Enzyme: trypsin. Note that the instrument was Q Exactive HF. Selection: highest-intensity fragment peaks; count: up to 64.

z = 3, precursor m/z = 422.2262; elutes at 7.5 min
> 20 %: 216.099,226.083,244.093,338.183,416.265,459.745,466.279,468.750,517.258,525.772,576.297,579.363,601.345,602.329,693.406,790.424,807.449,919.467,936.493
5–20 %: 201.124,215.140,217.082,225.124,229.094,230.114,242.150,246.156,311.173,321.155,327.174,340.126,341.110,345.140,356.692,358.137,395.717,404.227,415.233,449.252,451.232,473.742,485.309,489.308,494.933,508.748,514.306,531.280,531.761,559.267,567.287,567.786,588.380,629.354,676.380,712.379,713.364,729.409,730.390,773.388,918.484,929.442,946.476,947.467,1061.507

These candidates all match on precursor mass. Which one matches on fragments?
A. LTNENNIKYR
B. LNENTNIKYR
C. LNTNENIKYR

Best fit: A
Matching b and y ions: 11 for A, 5 for B and 7 for C.

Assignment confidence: high
Annotated peaks: 338.183: y2, 466.279: y3, 579.363: y4, 693.406: y5, 807.449: y6, 404.227: y6^2+, 936.493: y7, 468.750: y7^2+, 525.772: y8^2+, 576.297: y9^2+, 215.140: b2, 321.155: y2-NH3, 449.252: y3-NH3, 676.380: y5-NH3, 790.424: y6-NH3, 395.717: y6-NH3^2+, 918.484: y7-H2O, 919.467: y7-NH3, 459.745: y7-H2O^2+, 517.258: y8-NH3^2+, 567.287: y9-H2O^2+, 567.786: y9-NH3^2+, 311.173: b3-H2O, 216.099: int TN, 226.083: int NE-H2O, 229.094: int NN, 244.093: int NE, 340.126: int NEN-H2O, 345.140: int TNE, 358.137: int NEN